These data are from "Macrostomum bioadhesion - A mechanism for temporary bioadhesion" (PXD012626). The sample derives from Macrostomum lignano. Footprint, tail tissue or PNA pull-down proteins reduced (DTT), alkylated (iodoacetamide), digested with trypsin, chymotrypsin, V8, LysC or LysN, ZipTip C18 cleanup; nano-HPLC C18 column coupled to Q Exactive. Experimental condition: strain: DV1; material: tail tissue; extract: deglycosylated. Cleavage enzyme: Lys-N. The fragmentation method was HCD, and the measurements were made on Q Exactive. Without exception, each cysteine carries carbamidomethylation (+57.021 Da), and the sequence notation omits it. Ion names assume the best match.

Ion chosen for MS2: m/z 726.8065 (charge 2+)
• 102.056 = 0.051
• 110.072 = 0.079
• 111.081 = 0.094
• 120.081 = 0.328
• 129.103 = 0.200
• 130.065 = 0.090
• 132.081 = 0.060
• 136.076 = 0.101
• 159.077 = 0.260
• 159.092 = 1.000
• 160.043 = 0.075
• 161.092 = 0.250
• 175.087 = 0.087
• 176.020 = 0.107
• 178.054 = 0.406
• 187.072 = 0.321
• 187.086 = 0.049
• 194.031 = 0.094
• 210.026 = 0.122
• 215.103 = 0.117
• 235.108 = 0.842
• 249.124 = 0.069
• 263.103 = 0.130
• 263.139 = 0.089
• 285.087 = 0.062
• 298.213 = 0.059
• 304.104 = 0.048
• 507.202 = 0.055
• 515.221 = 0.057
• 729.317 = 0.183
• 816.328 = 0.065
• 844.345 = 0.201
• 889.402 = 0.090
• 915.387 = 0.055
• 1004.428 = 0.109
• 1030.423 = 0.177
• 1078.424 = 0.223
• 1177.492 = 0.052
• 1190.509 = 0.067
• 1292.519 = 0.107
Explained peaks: imm W 159.092 | a2 235.108 | imm F 120.081 | int. GE 187.072 | int. GE-28 159.077 | y2 161.092 | b9 1078.424 | b2 263.103 | int. VD 215.103 | y10 1004.428 | b11 1292.519 | y9 889.402 | y11 1190.509 | b10 1177.492 | imm E 102.056
Putative peptide: DFWDGRDGEVDAA
Probability correct: 0.99
Other contenders: none close
Mass error: +2.1 ppm
Bond coverage: 6 of 12
Order not shown by the fragments: D1-F2, G5-E9